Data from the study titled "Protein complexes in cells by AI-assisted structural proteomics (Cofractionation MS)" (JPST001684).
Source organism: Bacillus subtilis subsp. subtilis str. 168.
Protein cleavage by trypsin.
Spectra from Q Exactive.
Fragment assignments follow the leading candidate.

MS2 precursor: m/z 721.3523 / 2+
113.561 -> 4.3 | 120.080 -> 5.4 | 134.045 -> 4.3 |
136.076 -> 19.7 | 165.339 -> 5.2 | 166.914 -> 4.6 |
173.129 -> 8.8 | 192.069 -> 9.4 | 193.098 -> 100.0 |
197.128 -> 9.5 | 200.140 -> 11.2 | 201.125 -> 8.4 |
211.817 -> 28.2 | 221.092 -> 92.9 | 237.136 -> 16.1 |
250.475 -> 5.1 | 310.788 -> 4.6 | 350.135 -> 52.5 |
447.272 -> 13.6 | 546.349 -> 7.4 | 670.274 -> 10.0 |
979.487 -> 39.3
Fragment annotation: 134.045 y1; 136.076 Y immonium; 193.098 a2; 221.092 b2; 237.136 int(VH); 350.135 b3; 447.272 int(PIVH); 670.274 y6; 979.487 y9
Plausible peptides:
#1 GYEIPIVHVNADD | 80%